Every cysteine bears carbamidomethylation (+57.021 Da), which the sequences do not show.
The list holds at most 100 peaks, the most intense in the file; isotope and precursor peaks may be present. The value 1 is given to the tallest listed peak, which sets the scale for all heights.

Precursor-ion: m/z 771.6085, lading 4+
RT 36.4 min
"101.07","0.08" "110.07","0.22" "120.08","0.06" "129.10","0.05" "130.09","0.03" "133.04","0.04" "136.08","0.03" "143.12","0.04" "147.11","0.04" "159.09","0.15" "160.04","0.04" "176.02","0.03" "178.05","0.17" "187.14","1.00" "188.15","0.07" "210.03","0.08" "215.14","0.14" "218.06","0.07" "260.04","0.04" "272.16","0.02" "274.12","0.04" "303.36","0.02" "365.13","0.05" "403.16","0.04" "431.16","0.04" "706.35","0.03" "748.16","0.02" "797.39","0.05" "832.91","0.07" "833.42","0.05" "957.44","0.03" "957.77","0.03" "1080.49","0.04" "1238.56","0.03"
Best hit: TLGCFIDTGDRDLPFHSAGTTDVNSCVK
Probability correct: 60%
Ion assignments:
y1	147.11
y6	706.35
y10	1080.49
y12	1238.56
b2	215.14
b3	272.16
y1-H2O	129.10
y1-NH3	130.09
a2	187.14
internal GC	218.06
internal GCF	365.13
imm(H)	110.07
imm(F)	120.08
imm(C(cam))	133.04
a2 isotope	188.15

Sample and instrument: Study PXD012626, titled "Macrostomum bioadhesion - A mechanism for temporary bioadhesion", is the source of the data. The sample comes from Macrostomum lignano. The sample: strain: DV1; material: adhesive footprints. Proteins were subjected to digestion with trypsin. Data were collected with HCD fragmentation on Q Exactive.